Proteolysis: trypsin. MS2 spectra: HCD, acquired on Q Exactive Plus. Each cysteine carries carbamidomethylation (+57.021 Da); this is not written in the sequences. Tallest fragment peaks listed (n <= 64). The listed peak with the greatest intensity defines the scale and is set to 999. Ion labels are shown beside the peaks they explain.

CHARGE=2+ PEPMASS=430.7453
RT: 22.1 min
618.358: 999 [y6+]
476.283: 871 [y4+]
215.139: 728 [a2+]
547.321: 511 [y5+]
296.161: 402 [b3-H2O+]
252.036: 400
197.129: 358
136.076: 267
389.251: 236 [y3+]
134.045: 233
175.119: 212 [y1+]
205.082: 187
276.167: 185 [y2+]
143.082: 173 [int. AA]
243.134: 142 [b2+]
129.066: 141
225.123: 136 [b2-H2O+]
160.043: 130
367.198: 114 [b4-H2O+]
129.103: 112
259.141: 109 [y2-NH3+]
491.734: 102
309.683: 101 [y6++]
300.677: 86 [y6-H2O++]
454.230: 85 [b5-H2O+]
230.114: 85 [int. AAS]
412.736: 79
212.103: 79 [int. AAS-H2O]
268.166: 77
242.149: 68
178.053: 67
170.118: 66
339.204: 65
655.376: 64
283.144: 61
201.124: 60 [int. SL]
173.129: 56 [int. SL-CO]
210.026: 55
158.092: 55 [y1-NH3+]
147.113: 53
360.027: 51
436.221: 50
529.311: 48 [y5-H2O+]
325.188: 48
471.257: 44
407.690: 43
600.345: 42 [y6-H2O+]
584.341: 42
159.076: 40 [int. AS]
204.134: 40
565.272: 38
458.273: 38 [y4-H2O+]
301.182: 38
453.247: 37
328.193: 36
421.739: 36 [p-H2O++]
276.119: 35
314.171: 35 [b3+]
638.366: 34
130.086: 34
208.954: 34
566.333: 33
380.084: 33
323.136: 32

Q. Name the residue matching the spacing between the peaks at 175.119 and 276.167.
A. The match is threonine (T): gap 101.048, residue mass 101.048.

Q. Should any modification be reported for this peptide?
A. No modification to report.

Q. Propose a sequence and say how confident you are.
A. {"EIAASLTR": "99%"}

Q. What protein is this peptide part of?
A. Large ribosomal subunit protein eL20 (rpl18a, Q54MK8), residues 127 to 134.